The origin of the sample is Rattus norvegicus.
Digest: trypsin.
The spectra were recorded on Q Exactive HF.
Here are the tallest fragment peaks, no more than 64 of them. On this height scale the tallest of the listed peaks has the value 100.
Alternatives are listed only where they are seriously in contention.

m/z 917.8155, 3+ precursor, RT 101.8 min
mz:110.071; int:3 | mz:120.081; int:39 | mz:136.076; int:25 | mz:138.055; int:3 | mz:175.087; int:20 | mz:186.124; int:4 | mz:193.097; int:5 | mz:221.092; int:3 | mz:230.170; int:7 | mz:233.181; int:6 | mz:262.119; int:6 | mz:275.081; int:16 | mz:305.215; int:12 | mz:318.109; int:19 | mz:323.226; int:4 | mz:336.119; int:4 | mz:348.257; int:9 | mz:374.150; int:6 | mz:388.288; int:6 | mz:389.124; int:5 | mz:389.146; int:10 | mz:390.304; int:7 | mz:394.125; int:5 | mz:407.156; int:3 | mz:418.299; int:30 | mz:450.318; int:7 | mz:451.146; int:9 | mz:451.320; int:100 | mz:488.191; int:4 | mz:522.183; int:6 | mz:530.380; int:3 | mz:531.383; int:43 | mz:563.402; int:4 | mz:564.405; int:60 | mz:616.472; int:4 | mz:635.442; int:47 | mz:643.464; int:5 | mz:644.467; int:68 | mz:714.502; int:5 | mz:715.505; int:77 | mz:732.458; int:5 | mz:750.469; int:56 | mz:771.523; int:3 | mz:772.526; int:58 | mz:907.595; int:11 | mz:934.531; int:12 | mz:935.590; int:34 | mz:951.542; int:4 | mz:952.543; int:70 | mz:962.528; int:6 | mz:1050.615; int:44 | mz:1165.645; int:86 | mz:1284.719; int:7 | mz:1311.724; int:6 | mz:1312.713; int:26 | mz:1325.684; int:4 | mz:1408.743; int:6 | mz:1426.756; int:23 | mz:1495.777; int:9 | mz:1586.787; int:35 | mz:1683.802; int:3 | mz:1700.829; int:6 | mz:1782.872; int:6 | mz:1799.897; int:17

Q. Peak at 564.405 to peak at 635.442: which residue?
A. The residue mass of alanine (A) is 71.037, which matches the gap of 71.037.

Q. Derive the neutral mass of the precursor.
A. A neutral mass of 2750.425 Da follows from (m/z − 1.00728) × 3.

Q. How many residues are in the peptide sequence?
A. Peptide length = 18 residues.

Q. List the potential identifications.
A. [+304.2071]-LLLAGYDDFNC[+57.0215]NVW[+15.9949]DALK[+304.2071]
How sure: 0.90

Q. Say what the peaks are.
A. 451.320: y1; 564.405: y2; 635.442: y3; 750.469: y4; 952.543: y5; 1325.684: y8; 418.299: b1; 531.383: b2; 644.467: b3; 715.505: b4; 772.526: b5; 935.590: b6; 1050.615: b7; 1165.645: b8; 1312.713: b9; 1426.756: b10; 1586.787: b11; 1700.829: b12; 1799.897: b13; 732.458: y4-H2O; 934.531: y5-H2O; 1408.743: b10-H2O; 1683.802: b12-NH3; 1782.872: b13-NH3; 390.304: a1; 616.472: a3; 907.595: a6; 1284.719: a9; 193.097: int(GY-CO); 221.092: int(GY); 262.119: int(FN); 275.081: int(NC[+57.0215]); 318.109: int(W[+15.9949]D); 336.119: int(GYD); 374.150: int(C[+57.0215]NV); 389.124: int(NC[+57.0215]N); 389.146: int(W[+15.9949]DA); 394.125: int(YDD); 407.156: int(AGYD); 451.146: int(GYDD); 488.191: int(NC[+57.0215]NV); 120.081: immonium F; 136.076: immonium Y; 305.215: tag ion

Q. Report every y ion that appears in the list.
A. y1, y2, y3, y4, y5 and y8.